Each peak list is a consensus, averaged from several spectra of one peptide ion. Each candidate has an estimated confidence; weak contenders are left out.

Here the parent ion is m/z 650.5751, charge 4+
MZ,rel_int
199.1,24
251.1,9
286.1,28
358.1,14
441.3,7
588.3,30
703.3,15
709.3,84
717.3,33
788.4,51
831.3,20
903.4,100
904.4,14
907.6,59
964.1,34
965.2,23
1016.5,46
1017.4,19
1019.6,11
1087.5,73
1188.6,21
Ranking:
- DSASNPTIVVLHGGPHSVYPSSYSK	90%
Mods: none | Monoisotopic mass: 2598.2714 Da | Cleavages seen: 6 of 24
Annotation: y3(2+) at 199.1, y5(2+) at 286.1, y20(3+) at 709.3, y7 at 831.3, y17(2+) at 907.6, y18(2+) at 964.1

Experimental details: Origin (species): Zea mays. The fragmentation method was HCD. Low-resolution MS/MS; allow 0.5 m/z on fragment masses.